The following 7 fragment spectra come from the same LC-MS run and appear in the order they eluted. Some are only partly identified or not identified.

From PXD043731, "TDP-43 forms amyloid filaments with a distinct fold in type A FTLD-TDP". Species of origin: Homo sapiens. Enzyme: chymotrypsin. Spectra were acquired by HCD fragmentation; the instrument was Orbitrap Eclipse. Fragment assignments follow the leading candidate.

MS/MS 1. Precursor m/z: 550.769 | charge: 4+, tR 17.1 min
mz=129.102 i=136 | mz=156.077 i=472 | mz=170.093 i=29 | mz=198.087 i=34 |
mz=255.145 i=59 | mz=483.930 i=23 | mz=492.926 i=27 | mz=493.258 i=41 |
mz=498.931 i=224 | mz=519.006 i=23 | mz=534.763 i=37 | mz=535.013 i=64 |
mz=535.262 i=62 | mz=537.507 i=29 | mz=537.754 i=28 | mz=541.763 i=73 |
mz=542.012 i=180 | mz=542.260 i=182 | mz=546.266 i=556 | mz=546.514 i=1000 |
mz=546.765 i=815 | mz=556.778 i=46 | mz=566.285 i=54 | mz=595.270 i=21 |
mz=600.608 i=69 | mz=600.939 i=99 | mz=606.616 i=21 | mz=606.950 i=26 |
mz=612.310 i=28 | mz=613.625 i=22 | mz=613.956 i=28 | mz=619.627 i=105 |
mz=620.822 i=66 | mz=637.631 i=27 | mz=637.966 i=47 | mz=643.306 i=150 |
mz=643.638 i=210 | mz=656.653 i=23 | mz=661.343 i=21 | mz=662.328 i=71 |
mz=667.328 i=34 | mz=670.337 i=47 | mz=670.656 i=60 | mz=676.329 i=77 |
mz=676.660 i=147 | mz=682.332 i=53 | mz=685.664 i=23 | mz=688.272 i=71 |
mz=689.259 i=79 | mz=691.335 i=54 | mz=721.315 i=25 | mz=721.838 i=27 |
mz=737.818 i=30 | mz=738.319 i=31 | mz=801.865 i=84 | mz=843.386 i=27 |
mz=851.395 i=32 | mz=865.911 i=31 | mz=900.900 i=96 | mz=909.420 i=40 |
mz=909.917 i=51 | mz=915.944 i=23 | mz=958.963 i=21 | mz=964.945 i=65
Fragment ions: precursor-NH3++++ (546.51) | precursor-NH3++++ iso1 (546.77) | precursor-H2O++++ (546.27) | y1 (156.08) | y13+++ (498.93) | y16+++ (619.63) | b16-NH3++ (900.90) | b6-NH3 (689.26) | y17+++ (662.33) | b6-H2O (688.27) | b17-NH3++ (964.95) | y2 (255.15) | y18+++ (691.34) | y15+++ (566.29) | b18+++ (682.33) | b16++ iso1 (909.92) | b16++ (909.42) | b2-H2O (198.09) | y5 (612.31) | b15-NH3++ (843.39) | b16+++ iso1 (606.95) | b16+++ (606.62)
Best candidate: QSKC(+57.02)SDGERARAELNDKVH
Match probability: 0.99

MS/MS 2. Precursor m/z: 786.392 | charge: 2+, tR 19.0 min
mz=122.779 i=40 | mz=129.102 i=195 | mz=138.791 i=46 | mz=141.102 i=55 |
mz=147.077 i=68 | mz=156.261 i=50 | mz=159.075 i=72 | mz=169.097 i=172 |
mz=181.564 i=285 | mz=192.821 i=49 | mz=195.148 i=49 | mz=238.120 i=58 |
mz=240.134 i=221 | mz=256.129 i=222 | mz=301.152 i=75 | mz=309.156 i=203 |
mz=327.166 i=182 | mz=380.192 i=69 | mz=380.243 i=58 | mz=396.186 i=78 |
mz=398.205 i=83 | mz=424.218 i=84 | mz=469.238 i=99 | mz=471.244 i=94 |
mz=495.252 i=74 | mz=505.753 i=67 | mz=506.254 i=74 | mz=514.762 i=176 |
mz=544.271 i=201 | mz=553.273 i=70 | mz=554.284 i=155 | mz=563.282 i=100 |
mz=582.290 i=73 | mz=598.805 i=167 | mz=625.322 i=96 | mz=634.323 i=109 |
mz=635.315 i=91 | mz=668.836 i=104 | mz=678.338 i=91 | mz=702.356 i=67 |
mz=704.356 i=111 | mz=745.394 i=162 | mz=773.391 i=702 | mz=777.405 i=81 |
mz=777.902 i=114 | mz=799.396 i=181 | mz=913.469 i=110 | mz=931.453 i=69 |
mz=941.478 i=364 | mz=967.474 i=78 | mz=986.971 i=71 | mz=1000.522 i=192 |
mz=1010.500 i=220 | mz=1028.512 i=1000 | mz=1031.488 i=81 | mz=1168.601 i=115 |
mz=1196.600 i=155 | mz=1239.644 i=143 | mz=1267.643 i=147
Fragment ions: b11 (1028.51) | b8 (773.39) | b10 (941.48) | int(SAP) (256.13) | int(APA) (240.13) | b11-H2O (1010.50) | y7 (544.27) | a11 (1000.52) | int(SAPA) (327.17) | y10 (799.40) | b11++ (514.76) | b2-H2O (169.10) | b13++ (598.81) | a8 (745.39) | b12-H2O++ (554.28) | b13 (1196.60) | b14 (1267.64) | a14 (1239.64) | a13 (1168.60) | b16-H2O++ (704.36) | b14++ (634.32) | b15-H2O++ (668.84) | b12++ (563.28) | int(PAASAA) (469.24) | b14-H2O++ (625.32) | b10++ (471.24) | int(PASPA) (424.22) | int(PAASA) (398.21) | int(AASA) (301.15) | b11-NH3++ (506.25) | int(SA) (159.08) | y2 (147.08) | b11-H2O++ (505.75) | b7 (702.36) | int(SAP-H2O) (238.12)
Best candidate: SVGRQSSAPASPAASAAG
Match probability: 0.90

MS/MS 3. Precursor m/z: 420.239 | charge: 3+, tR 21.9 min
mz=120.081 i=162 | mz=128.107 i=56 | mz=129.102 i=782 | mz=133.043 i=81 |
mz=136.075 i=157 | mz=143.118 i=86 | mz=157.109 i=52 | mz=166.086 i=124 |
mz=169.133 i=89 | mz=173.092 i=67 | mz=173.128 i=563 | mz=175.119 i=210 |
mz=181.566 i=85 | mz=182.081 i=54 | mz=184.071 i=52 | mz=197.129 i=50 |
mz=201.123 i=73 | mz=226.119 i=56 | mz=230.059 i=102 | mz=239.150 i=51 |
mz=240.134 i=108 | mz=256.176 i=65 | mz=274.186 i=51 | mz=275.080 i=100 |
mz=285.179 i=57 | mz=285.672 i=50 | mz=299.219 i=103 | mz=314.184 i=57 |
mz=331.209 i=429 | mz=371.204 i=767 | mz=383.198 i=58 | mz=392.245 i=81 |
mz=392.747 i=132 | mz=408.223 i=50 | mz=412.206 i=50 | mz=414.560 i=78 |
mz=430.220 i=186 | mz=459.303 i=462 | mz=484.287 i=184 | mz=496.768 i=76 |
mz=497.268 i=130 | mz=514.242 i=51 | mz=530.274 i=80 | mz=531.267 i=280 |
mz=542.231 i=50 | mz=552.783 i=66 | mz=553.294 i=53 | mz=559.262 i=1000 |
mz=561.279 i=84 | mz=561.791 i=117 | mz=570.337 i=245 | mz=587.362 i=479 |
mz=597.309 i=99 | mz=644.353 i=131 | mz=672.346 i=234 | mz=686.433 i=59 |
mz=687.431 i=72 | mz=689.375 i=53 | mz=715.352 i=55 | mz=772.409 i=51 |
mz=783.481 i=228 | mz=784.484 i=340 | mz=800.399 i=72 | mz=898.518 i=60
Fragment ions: b4 (559.26) | y5 (587.36) | y4 (459.30) | y3 (331.21) | a4 (531.27) | y5-NH3 (570.34) | b5 (672.35) | y1 (175.12) | b3 (430.22) | a5 (644.35) | precursor-NH3+++ (414.56) | b6 (800.40) | y2-H2O (256.18) | y8-H2O (898.52) | y3-NH3 (314.18) | y1-H2O (157.11) | y2 (274.19) | a6 (772.41) | b4-NH3 (542.23) | b3-H2O (412.21) | y5-NH3++ (285.67)
Best candidate: RWSEIQKGVR
Match probability: 0.99

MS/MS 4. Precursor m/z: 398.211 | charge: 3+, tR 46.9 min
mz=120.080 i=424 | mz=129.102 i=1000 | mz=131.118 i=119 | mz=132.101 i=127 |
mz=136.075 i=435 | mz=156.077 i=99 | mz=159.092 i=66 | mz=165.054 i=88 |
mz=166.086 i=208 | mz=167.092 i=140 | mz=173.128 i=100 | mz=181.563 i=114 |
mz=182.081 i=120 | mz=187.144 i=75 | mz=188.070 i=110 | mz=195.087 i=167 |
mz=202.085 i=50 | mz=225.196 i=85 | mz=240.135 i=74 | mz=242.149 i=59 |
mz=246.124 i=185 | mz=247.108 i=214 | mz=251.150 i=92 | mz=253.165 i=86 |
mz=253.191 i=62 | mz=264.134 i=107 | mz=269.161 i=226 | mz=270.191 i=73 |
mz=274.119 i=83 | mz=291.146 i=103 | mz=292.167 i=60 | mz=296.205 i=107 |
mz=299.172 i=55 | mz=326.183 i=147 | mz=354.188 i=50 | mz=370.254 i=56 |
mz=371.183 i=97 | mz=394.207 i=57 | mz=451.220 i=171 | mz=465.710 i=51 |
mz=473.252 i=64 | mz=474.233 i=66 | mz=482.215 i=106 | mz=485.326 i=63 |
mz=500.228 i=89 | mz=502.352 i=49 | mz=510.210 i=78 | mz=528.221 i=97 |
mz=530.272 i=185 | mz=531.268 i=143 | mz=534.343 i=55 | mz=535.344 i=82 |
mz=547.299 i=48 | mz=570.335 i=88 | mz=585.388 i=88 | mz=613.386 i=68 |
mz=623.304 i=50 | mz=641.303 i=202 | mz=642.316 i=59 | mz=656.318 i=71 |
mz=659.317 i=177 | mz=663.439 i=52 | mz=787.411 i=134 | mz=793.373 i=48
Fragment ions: Y immonium (136.08) | F immonium (120.08) | y2 (269.16) | y6-H2O (641.30) | y5 (530.27) | y6 (659.32) | y3 (326.18) | y7 (787.41) | y1 (132.10) | y2-H2O (251.15) | y4 (473.25) | b2 (242.15) | y7++ (394.21)
Best candidate: IQYKEGFGHL as its M+1 isotope
Match probability: 0.99

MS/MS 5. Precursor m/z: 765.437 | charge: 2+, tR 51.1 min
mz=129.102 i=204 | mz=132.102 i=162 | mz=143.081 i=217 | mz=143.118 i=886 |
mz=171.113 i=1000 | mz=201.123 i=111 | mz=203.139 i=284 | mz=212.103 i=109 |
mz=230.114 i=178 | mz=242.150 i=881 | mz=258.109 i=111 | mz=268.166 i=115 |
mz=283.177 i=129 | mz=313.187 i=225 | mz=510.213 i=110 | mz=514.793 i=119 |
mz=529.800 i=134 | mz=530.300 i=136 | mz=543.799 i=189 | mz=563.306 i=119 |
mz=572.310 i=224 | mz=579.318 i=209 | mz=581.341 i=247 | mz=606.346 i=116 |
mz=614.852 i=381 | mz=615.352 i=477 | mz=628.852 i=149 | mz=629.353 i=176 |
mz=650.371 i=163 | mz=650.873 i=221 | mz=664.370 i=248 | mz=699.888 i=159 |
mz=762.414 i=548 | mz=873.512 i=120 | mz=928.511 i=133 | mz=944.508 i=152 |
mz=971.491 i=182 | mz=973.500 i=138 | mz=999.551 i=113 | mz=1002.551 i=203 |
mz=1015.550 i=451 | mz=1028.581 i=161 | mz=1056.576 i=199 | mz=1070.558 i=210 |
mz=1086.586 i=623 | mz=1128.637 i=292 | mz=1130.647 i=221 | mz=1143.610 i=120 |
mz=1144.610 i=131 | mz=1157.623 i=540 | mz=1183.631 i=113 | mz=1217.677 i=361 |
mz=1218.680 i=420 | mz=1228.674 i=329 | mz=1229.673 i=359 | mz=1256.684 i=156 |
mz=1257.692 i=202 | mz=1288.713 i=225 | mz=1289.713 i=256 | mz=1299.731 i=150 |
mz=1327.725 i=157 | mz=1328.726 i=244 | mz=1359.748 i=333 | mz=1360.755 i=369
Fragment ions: b2 (171.11) | a2 (143.12) | b3 (242.15) | y12 iso1 (1218.68) | y14 iso1 (1360.76) | y12 (1217.68) | y14 (1359.75) | y2 (203.14) | y13 iso1 (1289.71) | b14++ (664.37) | b14 iso1 (1328.73) | b4 (313.19) | y13 (1288.71) | b12++ (572.31) | y11 (1130.65) | y10 (1002.55) | b13 iso1 (1257.69) | b11 (1056.58) | int(AAS) (230.11) | b13++ iso1 (629.35) | y1 (132.10) | a11 (1028.58) | b15++ (699.89) | b14 (1327.73) | b13 (1256.68) | a14 (1299.73) | b13++ (628.85) | b12 iso1 (1144.61) | b12 (1143.61) | y9 (873.51) | b12-H2O++ (563.31) | int(AAS-H2O) (212.10)
Best candidate: AVAASKERSGVSLAAL
Match probability: 0.99

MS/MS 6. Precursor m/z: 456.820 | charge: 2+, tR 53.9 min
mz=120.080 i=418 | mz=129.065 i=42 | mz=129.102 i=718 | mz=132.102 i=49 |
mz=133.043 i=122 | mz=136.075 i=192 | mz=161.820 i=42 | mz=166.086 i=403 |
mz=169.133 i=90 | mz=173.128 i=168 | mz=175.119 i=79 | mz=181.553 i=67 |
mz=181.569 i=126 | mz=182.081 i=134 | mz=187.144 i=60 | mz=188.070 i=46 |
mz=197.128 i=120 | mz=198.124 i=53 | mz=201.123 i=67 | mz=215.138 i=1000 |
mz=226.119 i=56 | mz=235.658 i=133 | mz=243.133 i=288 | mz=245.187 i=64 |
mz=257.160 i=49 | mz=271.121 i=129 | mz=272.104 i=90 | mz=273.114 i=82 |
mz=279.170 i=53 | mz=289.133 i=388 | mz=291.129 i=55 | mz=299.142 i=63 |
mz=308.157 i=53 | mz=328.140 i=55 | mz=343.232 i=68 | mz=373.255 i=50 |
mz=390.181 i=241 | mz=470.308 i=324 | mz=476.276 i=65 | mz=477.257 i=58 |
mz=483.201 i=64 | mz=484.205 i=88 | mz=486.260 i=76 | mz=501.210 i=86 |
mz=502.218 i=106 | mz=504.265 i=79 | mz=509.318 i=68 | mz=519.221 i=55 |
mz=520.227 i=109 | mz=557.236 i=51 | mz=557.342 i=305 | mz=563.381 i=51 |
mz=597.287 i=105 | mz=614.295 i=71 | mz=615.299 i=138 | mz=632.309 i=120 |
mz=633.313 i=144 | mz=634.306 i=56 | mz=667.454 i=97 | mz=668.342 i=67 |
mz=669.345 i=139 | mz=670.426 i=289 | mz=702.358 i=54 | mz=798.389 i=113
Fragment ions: none
Best candidate: unknown

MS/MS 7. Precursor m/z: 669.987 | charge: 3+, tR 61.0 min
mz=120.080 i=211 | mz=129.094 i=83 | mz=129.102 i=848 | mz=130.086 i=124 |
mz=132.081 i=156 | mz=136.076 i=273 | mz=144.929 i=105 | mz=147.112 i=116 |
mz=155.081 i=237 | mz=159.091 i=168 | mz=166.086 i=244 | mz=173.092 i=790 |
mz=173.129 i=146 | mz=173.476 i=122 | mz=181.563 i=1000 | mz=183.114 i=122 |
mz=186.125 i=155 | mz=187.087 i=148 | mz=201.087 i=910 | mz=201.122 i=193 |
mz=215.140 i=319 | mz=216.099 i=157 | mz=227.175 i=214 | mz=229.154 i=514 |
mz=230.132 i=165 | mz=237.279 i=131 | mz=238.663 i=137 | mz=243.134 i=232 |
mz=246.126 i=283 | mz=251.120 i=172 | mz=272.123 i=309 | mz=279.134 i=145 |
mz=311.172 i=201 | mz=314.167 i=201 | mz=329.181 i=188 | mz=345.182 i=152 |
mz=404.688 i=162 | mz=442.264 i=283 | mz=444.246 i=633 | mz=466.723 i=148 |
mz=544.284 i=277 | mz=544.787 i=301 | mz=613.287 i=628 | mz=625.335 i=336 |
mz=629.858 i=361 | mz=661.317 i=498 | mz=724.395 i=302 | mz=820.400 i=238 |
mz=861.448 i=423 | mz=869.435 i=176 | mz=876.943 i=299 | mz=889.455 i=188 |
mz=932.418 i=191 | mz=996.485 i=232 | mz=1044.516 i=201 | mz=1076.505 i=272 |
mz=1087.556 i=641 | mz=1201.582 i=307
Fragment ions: b2 (201.09) | a2 (173.09) | y9 (1087.56) | y7 (861.45) | y5 (625.34) | b3 (272.12) | y10 (1201.58) | y6 (724.40) | y9++ iso1 (544.79) | y9++ (544.28) | Y immonium (136.08)
Best candidate: AEAELEYNPEHVSRSIY as its M+1 isotope
Match probability: 0.90